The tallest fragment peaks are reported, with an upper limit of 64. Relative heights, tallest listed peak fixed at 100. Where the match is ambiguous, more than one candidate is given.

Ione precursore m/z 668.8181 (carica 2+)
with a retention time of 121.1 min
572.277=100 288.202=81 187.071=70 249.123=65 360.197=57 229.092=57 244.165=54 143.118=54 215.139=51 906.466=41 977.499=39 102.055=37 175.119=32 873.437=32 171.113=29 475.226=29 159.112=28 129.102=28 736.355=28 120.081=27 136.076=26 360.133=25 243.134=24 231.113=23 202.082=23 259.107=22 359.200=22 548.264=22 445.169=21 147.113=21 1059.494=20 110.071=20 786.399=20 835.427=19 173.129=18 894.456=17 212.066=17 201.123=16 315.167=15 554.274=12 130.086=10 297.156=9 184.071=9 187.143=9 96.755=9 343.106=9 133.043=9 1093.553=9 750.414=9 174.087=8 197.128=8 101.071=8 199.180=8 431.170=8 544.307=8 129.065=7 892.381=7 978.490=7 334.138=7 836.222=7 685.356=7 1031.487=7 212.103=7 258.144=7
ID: NNMAAVYVDSPR (confidence 0.99)
Elemental formula: C56H89N17O19S; Error: -1.9 ppm; Share of listed intensity explained: 21%; Backbone bonds with an ion: 7 of 11; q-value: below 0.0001; Precursor neutral mass: 1335.622 Da; Stretches of unproven order: Y7-D9, S10-P11
Peaks accounted for:
572.277=100 [unknown] 288.202=81 [unknown] 187.071=70 [unknown] 249.123=65 [unknown] 360.197=57 [unknown] 229.092=57 [b2] 244.165=54 [unknown] 143.118=54 [unknown] 215.139=51 [unknown] 906.466=41 [y8] 977.499=39 [y9] 102.055=37 [unknown] 175.119=32 [y1] 873.437=32 [unknown] 171.113=29 [unknown] 475.226=29 [unknown] 159.112=28 [unknown] 129.102=28 [unknown] 736.355=28 [y6] 120.081=27 [unknown] 136.076=26 [immonium Y] 360.133=25 [b3] 243.134=24 [unknown] 231.113=23 [unknown] 202.082=23 [unknown] 259.107=22 [unknown] 359.200=22 [y3] 548.264=22 [unknown] 445.169=21 [unknown] 147.113=21 [unknown] 1059.494=20 [unknown] 110.071=20 [unknown] 786.399=20 [unknown] 835.427=19 [y7] 173.129=18 [unknown] 894.456=17 [unknown] 212.066=17 [b2-17] 201.123=16 [unknown] 315.167=15 [unknown] 554.274=12 [unknown] 130.086=10 [unknown] 297.156=9 [unknown] 184.071=9 [unknown] 187.143=9 [unknown] 96.755=9 [unknown] 343.106=9 [b3-17] 133.043=9 [unknown] 1093.553=9 [unknown] 750.414=9 [unknown] 174.087=8 [unknown] 197.128=8 [unknown] 101.071=8 [unknown] 199.180=8 [unknown] 431.170=8 [b4] 544.307=8 [unknown] 129.065=7 [unknown] 892.381=7 [unknown] 978.490=7 [unknown] 334.138=7 [unknown] 836.222=7 [unknown] 685.356=7 [unknown] 1031.487=7 [unknown] 212.103=7 [unknown] 258.144=7 [unknown]

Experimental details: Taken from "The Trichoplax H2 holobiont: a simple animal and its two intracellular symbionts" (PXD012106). Sample organism: Trichoplax sp. H2. FASP digestion of pooled Trichoplax (10 or 30 animals), 0.8-3 ug peptide, nanoLC 75 cm C18 column with 460 min gradient, Q Exactive Plus. Sample details: material: whole animals. Digestion: trypsin. The peptide ions were fragmented by HCD.